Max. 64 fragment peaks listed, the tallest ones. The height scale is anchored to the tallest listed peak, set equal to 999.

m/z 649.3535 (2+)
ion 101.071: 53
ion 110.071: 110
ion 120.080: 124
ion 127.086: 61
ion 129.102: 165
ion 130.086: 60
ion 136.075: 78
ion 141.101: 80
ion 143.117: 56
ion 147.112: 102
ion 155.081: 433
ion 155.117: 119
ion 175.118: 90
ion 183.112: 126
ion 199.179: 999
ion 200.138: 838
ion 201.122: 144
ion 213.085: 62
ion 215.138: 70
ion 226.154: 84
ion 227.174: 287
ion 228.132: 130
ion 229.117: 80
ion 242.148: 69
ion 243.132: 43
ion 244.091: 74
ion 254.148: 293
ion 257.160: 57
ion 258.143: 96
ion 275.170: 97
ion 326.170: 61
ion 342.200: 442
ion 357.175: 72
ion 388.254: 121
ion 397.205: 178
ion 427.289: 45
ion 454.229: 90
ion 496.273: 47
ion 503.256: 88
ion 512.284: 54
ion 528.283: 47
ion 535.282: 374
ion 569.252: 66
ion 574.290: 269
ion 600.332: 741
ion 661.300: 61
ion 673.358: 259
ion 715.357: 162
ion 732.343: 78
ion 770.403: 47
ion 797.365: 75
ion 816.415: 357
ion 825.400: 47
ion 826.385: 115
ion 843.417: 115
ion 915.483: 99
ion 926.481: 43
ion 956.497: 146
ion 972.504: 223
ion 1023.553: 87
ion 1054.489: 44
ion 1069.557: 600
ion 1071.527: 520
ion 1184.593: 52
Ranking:
#1 IIDLQDPDIQK (0.99)
Mods: none
Share of listed intensity explained: 42%
Cleavages seen: 8 of 10
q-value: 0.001
Source protein: Large ribosomal subunit protein mL46 (DDB_G0290311, Q54G88)
Protein's organism: Dictyostelium discoideum
Stretches of unproven order: P7-D8
Peak labels: immonium Q (101.071) | y1-H2O (129.102) | y1-NH3 (130.086) | y1 (147.112) | a2 (199.179) | b2 (227.174) | y2-H2O (257.160) | y2-NH3 (258.143) | y2 (275.170) | int. PDI (326.170) | b3 (342.200) | int. DLQ (357.175) | y3 (388.254) | int. LQDP (454.229) | y5 (600.332) | y6 (715.357) | y7-H2O (825.400) | y7-NH3 (826.385) | y7 (843.417) | y8 (956.497) | y9-NH3 (1054.489) | y9 (1071.527)

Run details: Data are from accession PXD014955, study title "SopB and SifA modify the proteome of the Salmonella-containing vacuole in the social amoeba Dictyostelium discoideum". The study's record names Dictyostelium discoideum and Salmonella enterica subsp. enterica serovar Typhimurium str. 14028S. Sample details: fraction: gel slice 6. The proteins had been digested by trypsin. The measurements used Q Exactive as the mass spectrometer and HCD for fragmentation.